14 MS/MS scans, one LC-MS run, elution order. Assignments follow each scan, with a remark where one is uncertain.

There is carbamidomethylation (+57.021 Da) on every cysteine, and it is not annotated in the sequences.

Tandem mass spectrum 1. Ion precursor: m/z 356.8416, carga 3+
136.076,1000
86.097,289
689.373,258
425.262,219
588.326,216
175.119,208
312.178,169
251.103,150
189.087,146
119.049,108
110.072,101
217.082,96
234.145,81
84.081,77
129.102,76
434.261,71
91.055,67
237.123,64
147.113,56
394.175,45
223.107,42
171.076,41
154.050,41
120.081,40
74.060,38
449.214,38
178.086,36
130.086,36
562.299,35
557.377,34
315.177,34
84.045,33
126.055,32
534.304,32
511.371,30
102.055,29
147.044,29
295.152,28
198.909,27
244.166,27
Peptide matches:
1. YSETYLHR | very high, 99%
Monoisotopic mass: 1067.5036 Da | Explained intensity: 72% | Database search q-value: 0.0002 | Neutral mass: 1067.503 Da
Fragment assignments:
- imm(T), 74.060
- imm(E-H2O), 84.045
- imm(L/I), 86.097
- imm(E), 102.055
- imm(H), 110.072
- imm(Y), 136.076
- y1, 175.119
- SE-CO internal, 189.087
- SE internal, 217.082
- a2, 223.107
- b2, 251.103
- y2-NH3, 295.152
- y2, 312.178
- y3, 425.262
- y4, 588.326
- y5, 689.373

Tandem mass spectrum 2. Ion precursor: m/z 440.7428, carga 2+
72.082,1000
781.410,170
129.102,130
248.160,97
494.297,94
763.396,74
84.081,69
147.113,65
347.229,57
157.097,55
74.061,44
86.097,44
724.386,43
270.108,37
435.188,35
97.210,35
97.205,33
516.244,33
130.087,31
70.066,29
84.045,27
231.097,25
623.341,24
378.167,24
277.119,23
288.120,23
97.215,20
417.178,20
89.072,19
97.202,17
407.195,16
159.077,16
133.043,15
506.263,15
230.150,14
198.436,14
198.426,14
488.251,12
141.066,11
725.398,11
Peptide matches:
1. VGTEFVTK | very high, 99%
Monoisotopic mass: 879.4702 Da | Explained intensity: 88% | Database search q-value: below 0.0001 | Neutral mass: 879.471 Da
Fragment assignments:
- imm(V), 72.082
- imm(T), 74.061
- imm(E-H2O), 84.045
- imm(K-NH3), 84.081
- a2, 129.102
- y1-NH3, 130.087
- GT-H2O internal, 141.066
- y1, 147.113
- b2, 157.097
- GT internal, 159.077
- a3, 230.150
- TE internal, 231.097
- y2, 248.160
- GTE-H2O internal, 270.108
- EF internal, 277.119
- GTE internal, 288.120
- y3, 347.229
- TEF internal, 378.167
- GTEF internal, 435.188
- y4, 494.297
- b5-H2O, 516.244
- y5, 623.341
- y6, 724.386
- y7-H2O, 763.396
- y7, 781.410

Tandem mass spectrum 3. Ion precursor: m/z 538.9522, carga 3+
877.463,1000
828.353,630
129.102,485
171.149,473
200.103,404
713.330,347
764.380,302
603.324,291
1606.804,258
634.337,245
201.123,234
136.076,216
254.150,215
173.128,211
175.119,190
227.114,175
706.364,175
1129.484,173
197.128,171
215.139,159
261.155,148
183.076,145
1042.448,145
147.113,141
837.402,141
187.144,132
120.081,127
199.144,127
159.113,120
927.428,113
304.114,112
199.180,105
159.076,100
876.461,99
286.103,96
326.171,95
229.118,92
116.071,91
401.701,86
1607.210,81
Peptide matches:
1. VVDLITHMHKVDHA | high, 90%
Monoisotopic mass: 1613.8348 Da | Explained intensity: 13% | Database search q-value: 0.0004 | Neutral mass: 1613.835 Da
Fragment assignments:
- a2, 171.149
- b2, 199.144
- y2, 227.114
- y6, 706.364
- y7, 837.402

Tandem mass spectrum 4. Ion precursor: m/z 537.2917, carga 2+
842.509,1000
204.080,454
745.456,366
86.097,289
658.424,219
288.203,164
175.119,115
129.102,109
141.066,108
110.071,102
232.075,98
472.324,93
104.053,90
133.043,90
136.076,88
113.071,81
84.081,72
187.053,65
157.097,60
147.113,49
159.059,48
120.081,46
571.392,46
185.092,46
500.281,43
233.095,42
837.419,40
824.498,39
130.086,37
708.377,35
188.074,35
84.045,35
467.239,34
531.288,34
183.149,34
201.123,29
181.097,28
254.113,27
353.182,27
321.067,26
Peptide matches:
1. CAPSSVLLAR | very high, 98%
Monoisotopic mass: 1072.5699 Da | Explained intensity: 66% | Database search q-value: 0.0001 | Neutral mass: 1072.569 Da
Fragment assignments:
- imm(L/I), 86.097
- a1, 133.043
- PS-CO internal, 157.097
- y1, 175.119
- PS internal, 185.092
- a2, 204.080
- b2, 232.075
- y4, 472.324
- y5, 571.392
- y6, 658.424
- y7, 745.456
- y8-H2O, 824.498
- y8, 842.509

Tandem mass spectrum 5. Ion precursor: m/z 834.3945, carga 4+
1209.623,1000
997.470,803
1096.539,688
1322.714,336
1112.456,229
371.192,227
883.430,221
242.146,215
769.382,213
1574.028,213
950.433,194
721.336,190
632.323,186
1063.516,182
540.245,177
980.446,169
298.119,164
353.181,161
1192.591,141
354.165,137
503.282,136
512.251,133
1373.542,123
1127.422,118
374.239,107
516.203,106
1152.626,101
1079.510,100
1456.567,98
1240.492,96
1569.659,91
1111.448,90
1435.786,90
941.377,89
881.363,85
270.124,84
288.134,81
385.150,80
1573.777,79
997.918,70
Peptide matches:
1. QLEWSETTDDADHDQQLILVNNHEENIK | high, 90%
Monoisotopic mass: 3333.5386 Da | Explained intensity: 69% | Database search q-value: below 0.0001 | Neutral mass: 3333.549 Da
Fragment assignments:
- b2, 242.146
- b3-H2O, 353.181
- b3-NH3, 354.165
- b3, 371.192
- y3, 374.239
- y4, 503.282
- b4-NH3, 540.245
- y5, 632.323
- y6, 769.382
- y7, 883.430
- b16-H2O(2+), 941.377
- y8-NH3, 980.446
- y8, 997.470
- b17-H2O(2+), 997.918
- y9-NH3, 1079.510
- y9, 1096.539
- y10-NH3, 1192.591
- y10, 1209.623
- y11, 1322.714
- b12-H2O, 1373.542
- y12, 1435.786

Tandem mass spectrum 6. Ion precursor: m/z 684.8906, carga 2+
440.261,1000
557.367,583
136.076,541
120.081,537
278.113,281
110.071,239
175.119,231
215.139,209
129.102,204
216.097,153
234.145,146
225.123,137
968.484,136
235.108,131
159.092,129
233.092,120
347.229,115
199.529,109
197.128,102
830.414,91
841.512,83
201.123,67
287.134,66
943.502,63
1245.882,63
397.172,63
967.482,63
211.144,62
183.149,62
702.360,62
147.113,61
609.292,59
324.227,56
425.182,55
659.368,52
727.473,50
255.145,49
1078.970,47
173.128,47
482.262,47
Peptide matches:
1. ELGDLNGIPIISK | very high, 99%
Monoisotopic mass: 1367.7660 Da | Explained intensity: 27% | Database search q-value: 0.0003 | Neutral mass: 1367.767 Da
Fragment assignments:
- y1-H2O, 129.102
- y1, 147.113
- a2, 215.139
- b2-H2O, 225.123
- y2, 234.145
- IPI internal, 324.227
- y3, 347.229
- b4-H2O, 397.172
- y5, 557.367
- y7, 727.473
- y8, 841.512
Another precursor seems to contribute: YNFLQFDPAPR (2+), giving y1 175.119, b2 278.113, b3 425.182, y4 440.261, y6 702.360, y7 830.414, y8 943.502

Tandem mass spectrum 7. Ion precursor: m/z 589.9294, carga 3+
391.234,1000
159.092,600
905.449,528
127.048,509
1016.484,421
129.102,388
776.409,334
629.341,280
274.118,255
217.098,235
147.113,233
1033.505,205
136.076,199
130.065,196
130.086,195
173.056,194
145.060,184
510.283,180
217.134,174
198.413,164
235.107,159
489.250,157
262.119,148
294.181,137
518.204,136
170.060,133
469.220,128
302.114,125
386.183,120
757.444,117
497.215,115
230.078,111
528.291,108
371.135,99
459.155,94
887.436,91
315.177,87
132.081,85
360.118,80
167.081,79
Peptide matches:
1. GDFNDWQEFTHPFK | very high, 99%
Monoisotopic mass: 1766.7689 Da | Explained intensity: 65% | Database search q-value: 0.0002 | Neutral mass: 1766.766 Da
Fragment assignments:
- y1-H2O, 129.102
- y1-NH3, 130.086
- a2, 145.060
- y1, 147.113
- imm(W), 159.092
- b2, 173.056
- ND internal, 230.078
- FN internal, 262.119
- y2, 294.181
- b3-H2O, 302.114
- y5(2+), 315.177
- FTH internal, 386.183
- y3, 391.234
- y4-H2O, 510.283
- y4, 528.291
- y5, 629.341
- y6, 776.409
- y7-H2O, 887.436
- y7, 905.449
- y8-NH3, 1016.484
- y8, 1033.505

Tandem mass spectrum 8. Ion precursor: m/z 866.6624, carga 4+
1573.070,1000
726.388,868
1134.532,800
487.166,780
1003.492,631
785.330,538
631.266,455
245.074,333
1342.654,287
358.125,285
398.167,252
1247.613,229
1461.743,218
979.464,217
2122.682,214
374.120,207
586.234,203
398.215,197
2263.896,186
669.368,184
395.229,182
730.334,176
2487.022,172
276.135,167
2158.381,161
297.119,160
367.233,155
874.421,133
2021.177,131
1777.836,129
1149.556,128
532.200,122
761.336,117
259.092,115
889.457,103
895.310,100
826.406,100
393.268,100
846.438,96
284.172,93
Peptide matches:
1. QGQTPLHYACEEGNFQAATLLMNYGASINHK | high, 90%
Monoisotopic mass: 3462.6085 Da | Explained intensity: 38% | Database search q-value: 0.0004 | Neutral mass: 3462.620 Da
Fragment assignments:
- y2, 284.172
- b3-NH3, 297.119
- b4-NH3, 398.167
- y3, 398.215
- HYAC internal, 532.200
- y6, 669.368
- y7, 726.388
- y8, 889.457
- b9-NH3, 979.464
- y9, 1003.492
- y10, 1134.532
- y11, 1247.613
- y13, 1461.743

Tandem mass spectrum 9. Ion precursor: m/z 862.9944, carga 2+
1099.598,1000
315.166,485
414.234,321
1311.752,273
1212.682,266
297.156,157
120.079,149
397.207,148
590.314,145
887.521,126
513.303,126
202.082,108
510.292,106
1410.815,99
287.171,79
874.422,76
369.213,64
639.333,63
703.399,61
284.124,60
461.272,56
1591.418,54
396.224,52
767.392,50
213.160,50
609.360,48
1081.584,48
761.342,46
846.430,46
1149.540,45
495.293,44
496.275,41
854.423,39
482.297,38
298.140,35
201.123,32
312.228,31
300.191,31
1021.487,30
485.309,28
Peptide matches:
1. NSLVVIPDALIEQSVK | very high, 99%
Monoisotopic mass: 1723.9720 Da | Explained intensity: 87% | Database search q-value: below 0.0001 | Neutral mass: 1723.974 Da
Fragment assignments:
- SL internal, 201.123
- b2, 202.082
- LV internal, 213.160
- PDA internal, 284.124
- a3, 287.171
- b3-H2O, 297.156
- b3-NH3, 298.140
- SLV internal, 300.191
- LVV internal, 312.228
- b3, 315.166
- b4-H2O, 396.224
- b4-NH3, 397.207
- b4, 414.234
- y4, 461.272
- a5, 485.309
- b5-H2O, 495.293
- b5-NH3, 496.275
- PDALI internal, 510.292
- b5, 513.303
- y5, 590.314
- b6-NH3, 609.360
- PDALIE internal, 639.333
- y6, 703.399
- y8, 887.521
- y10-H2O, 1081.584
- y10, 1099.598
- y11, 1212.682
- y12, 1311.752
- y13, 1410.815

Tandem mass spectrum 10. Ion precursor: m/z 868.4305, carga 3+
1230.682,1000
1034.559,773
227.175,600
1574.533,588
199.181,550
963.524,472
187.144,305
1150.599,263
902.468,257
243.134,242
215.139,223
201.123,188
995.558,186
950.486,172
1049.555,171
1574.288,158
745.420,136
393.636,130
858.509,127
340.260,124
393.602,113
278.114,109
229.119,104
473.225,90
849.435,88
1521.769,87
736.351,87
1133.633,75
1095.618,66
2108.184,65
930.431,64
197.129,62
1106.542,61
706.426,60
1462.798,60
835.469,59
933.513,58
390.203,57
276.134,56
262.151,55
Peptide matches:
1. LLLEFQADNWNELDELEEARR | low, 60%
Neutral mass: 2602.270 Da
Fragment assignments:
- a2, 199.181
- b2, 227.175
- b3, 340.260
- y7, 902.468
- y15(2+), 930.431
Another precursor seems to contribute: TIEELTVTITEMEVK (2+), giving b2 215.139, b4 473.225, y6 736.351, y7 849.435, y8 950.486, y9 1049.555, y10 1150.599, y13 1521.769

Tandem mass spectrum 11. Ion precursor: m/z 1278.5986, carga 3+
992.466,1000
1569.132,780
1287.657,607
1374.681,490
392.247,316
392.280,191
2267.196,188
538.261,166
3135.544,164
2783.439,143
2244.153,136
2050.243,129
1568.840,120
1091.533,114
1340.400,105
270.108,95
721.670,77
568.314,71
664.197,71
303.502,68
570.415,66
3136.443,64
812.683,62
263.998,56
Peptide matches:
1. ADSLTGDENHFTVSPGDSMLTGGGISPVVPELDSFER | low, 60%
Neutral mass: 3832.774 Da
Fragment assignments:
- PGD internal, 270.108
- y4, 538.261
- y8, 992.466
- y9, 1091.533
- y11, 1287.657
- y12, 1374.681

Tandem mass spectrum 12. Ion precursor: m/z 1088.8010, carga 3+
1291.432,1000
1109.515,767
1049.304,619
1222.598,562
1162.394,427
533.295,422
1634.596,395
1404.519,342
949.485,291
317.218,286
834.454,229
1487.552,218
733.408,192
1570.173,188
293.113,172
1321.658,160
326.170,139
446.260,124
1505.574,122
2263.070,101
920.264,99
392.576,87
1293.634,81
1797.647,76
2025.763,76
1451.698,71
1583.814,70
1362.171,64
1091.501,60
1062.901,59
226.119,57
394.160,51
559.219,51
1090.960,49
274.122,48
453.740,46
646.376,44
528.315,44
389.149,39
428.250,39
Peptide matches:
1. CYCSHGGDEIELTEYEVLCDTSLSELGK | high, 90%
Monoisotopic mass: 3263.3945 Da | Explained intensity: 41% | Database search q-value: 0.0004 | Neutral mass: 3263.381 Da
Fragment assignments:
- y3, 317.218
- LCD internal, 389.149
- TEY internal, 394.160
- y4-H2O, 428.250
- y4, 446.260
- y5, 533.295
- y6, 646.376
- y7, 733.408
- y8, 834.454
- y9, 949.485
- y10-H2O, 1091.501
- y10, 1109.515
- y11, 1222.598
- y12, 1321.658

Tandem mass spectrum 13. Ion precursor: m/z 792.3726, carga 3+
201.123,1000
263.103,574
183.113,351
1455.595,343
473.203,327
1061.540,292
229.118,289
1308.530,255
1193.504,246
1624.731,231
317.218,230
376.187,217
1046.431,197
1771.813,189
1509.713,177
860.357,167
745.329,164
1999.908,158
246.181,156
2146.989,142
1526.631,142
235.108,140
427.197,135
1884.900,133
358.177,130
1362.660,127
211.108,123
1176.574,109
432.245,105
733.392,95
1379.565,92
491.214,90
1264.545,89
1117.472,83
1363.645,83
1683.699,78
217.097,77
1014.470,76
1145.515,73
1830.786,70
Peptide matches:
1. EVFDLFDFWDGRDGMIDAVK | very high, 99%
Monoisotopic mass: 2374.0940 Da | Explained intensity: 66% | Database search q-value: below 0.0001 | Neutral mass: 2374.096 Da
Fragment assignments:
- a2, 201.123
- b2-H2O, 211.108
- b2, 229.118
- FD-CO internal, 235.108
- y2, 246.181
- FD internal, 263.103
- y3, 317.218
- b3-H2O, 358.177
- b3, 376.187
- y4, 432.245
- b4-H2O, 473.203
- b4, 491.214
- y7, 733.392
- y10, 1061.540
- y11, 1176.574
- y12, 1362.660
- y13, 1509.713
- y14, 1624.731
- y15, 1771.813
- b15, 1830.786
- y16, 1884.900
- y17, 1999.908
- y18, 2146.989

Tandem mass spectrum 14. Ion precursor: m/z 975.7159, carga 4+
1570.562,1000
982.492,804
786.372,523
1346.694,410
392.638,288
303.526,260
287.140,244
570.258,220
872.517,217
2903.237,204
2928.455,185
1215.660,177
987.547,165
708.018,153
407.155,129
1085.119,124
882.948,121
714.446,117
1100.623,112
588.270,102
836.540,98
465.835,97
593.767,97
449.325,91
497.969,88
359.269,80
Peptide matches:
1. DYQLVDIKDGFLSLMGEDLNM[Oxidation]FEDIPVPDNEVGR | very low, 30%
2. DYQLVDIKDGFLSLM[Oxidation]GEDLNMFEDIPVPDNEVGR | very low, 30%
Neutral mass: 3898.834 Da
Fragment assignments (first sequence):
- b3, 407.155
- y7, 786.372
- y9, 982.492

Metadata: Sample organism: Schistosoma mansoni. The sample: material: esophageal fragment; time: adult, 45 days after mouse infection. The protease here was trypsin.